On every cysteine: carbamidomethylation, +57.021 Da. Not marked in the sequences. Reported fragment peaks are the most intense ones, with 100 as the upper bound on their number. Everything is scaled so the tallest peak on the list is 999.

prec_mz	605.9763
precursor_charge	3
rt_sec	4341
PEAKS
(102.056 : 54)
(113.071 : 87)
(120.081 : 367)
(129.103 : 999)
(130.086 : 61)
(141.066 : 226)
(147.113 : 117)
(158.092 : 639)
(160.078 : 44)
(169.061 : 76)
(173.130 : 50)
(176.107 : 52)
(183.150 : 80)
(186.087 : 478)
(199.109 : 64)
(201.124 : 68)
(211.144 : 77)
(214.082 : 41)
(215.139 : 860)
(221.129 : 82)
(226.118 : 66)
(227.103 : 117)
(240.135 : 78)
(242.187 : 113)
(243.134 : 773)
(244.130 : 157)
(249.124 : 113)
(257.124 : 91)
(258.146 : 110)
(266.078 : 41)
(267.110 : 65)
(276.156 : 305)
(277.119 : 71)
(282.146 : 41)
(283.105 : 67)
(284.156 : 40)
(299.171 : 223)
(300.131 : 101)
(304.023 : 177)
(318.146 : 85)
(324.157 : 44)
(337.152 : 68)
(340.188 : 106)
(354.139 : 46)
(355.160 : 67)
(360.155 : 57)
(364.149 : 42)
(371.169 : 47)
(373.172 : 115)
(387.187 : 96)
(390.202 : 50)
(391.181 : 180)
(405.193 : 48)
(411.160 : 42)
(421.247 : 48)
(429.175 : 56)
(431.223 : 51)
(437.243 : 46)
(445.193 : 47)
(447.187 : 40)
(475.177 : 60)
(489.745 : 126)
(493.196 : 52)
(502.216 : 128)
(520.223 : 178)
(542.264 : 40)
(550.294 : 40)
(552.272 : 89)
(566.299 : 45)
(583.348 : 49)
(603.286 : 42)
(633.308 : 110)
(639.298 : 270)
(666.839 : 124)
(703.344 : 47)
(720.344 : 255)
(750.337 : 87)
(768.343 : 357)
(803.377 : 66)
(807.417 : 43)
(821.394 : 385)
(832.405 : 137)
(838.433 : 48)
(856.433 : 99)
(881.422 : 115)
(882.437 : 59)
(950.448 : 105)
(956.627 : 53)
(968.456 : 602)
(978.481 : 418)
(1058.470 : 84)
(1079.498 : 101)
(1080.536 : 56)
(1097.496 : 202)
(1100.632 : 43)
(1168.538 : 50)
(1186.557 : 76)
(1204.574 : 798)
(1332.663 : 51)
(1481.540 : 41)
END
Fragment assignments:
y1 +K 147.113
y2 +E 276.156
y3 +E 405.193
y4 +F 552.272
y5 +S 639.298
y6 +E 768.343
y7 +L 881.422
y8 +P 978.481
y8^2+ 489.745
y10 +PE 1204.574
y11 +K 1332.663
y11^2+ 666.839
b2 +NA 186.087
b3 +N 300.131
b4 +A 371.169
b8 838.433
y1-H2O 129.103
y1-NH3 130.086
y2-H2O 258.146
y3-H2O 387.187
y6-H2O 750.337
y10-H2O 1186.557
y14-NH3^2+ 807.417
b2-NH3 169.061
b3-NH3 283.105
b4-NH3 354.139
a2 158.092
internal ANA 257.124
internal NAL 299.171
internal PEP 324.157
internal EPL 340.188
internal ESF 364.149
internal PEPL 437.243
internal ESFE 493.196
immonium E 102.056
immonium F 120.081
Suggested sequence: NANALKPEPLESFEEK (99%)
Modified residues: none
Calculated monoisotopic mass: 1814.9050 Da
Mass error: +1.1 ppm
Matched intensity: 47%
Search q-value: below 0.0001

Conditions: The sample under study is from Helicobacter cinaedi CCUG 18818 = ATCC BAA-847. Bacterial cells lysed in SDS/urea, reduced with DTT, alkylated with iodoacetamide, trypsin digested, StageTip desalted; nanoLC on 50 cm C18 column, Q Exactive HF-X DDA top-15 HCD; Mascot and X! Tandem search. The sample: strain: ATCC BAA-847. Digestion was done with trypsin.